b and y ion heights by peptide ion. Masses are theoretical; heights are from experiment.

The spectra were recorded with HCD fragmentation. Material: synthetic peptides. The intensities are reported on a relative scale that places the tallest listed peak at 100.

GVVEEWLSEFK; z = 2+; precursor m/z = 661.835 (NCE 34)
147.113 17 y1+
157.097 58 b2+
256.166 35 b3+
294.181 57 y2+
385.208 7 b4+
405.213 19 y6++
423.224 18 y3+
510.256 96 y4+
514.251 2 b5+
583.790 1 y9++
623.340 54 y5+
700.330 3 b6+
809.419 74 y6+
813.414 2 b7+
938.462 90 y7+
1067.504 100 y8+
1166.573 49 y9+

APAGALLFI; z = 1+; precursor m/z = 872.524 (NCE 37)
132.102 1 y1+
169.097 22 b2+
240.134 5 b3+
279.170 7 y2+
297.156 100 b4+
368.193 43 b5+
481.277 27 b6+
594.361 4 b7+
741.429 1 b8+

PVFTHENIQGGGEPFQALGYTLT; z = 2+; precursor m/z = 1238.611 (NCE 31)
197.128 6 b2+
233.150 6 y2+
334.197 2 y3+
344.197 4 b3+
497.261 4 y4+
582.303 9 b5+
667.366 7 y6+
683.823 11 b13++
711.346 19 b6+
732.349 8 b14++
738.403 6 y7+
805.884 11 b15++
825.389 24 b7+
866.462 2 y8+
869.913 31 b16++
905.431 75 b17++
938.473 48 b8+
961.973 14 b18++
990.484 19 b19++
1066.532 48 b9+
1072.016 6 b20++
1110.583 13 y10+
1122.540 7 b21++
1123.553 15 b10+
1180.575 13 b11+
1237.596 13 b12+
1366.639 100 b13+
1463.691 2 b14+
1610.760 10 b15+
1809.855 4 b17+
1922.940 2 b18+

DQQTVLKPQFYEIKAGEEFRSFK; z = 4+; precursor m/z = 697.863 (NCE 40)
147.113 27 y1+
244.093 89 b2+
294.181 7 y2+
372.151 14 b3+
381.213 13 y3+
473.199 8 b4+
500.248 8 y8++
535.767 14 y9++
599.814 30 y10++
656.356 10 y11++
659.335 10 y16+++
659.342 10 b17+++
684.383 32 y5+
702.034 5 y17+++
702.357 5 b18+++
720.878 6 y12++
802.409 10 y13++
803.413 4 b20+++
813.425 23 y6+
875.944 15 y14++
939.973 5 y15++
988.499 52 y16++
988.510 52 b17++
999.489 66 y8+
1052.547 13 y17++
1053.031 9 b18++
1070.526 100 y9+
1198.621 44 y10+
1311.706 10 y11+
1440.748 9 y12+